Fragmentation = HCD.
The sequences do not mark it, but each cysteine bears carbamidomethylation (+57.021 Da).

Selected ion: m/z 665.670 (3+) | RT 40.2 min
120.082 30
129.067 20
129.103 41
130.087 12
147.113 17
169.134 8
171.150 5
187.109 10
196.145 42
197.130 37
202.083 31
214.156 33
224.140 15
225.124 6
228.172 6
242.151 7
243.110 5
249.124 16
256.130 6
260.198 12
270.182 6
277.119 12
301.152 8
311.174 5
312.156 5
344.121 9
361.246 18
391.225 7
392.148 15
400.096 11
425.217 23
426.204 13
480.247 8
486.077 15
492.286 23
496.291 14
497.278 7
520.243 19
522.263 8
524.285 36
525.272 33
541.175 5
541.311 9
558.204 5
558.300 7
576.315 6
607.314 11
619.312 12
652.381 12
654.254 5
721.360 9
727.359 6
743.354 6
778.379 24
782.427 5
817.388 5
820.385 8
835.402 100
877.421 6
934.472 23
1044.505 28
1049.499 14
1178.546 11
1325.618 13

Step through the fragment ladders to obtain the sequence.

Taking the precursor at m/z 665.670 with its charge of 3+, we get a neutral mass of 1993.988 Da.

y series from the C-terminal end, starting value H2O + H+ (19.018):
y1 147.113: +128.095 = K
y2 260.198: +113.085 = L/I
y3 361.246: +101.048 = T
y4 492.286: +131.040 = M
y5 607.314: +115.028 = D
y6 721.360: +114.046 = N
y7 778.379: +57.019 = G
y8 835.402: +57.023 = G
y9 934.472: +99.070 = V
y10 1049.499: +115.027 = D
y11 1178.546: +129.047 = E
y12 1325.618: +147.072 = F
MH+ exceeds the last y ion by 669.38, corresponding to an unassigned stretch

So far the sequence reads {669.38}FEDVGGNDMTLK, with masses in place of the unread parts. Any L could be I.

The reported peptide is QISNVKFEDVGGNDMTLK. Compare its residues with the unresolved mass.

669.38 Da is QISNVK, whose residues add up to 669.381.
Peptide mass: 1993.978 Da (calculated).

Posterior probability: 0.99
Peak labels: Imm-F 120.082, y1-H2O 129.103, y1-NH3 130.087, y1 147.113, internal-SN 202.083, a2 214.156, b2-H2O 224.140, b2-NH3 225.124, internal-VK 228.172, b2 242.151, internal-FE-CO 249.124, y2 260.198, internal-FE 277.119, internal-SNV 301.152, b3-H2O 311.174, b3-NH3 312.156, internal-GGND 344.121, y3 361.246, internal-FED 392.148, b4-H2O 425.217, b4-NH3 426.204, y4 492.286, internal-KFED 520.243, b9-H2O 2+ 522.263, b5-H2O 524.285, b5-NH3 525.272, y5 607.314, b6-H2O 652.381, y6 721.360, y13 2+ 727.359, b14-H2O 2+ 743.354, y7 778.379, y8-H2O 817.388, y8 835.402, y16 2+ 877.421, y9 934.472, b9-NH3 1044.505, y10 1049.499, y11 1178.546, y12 1325.618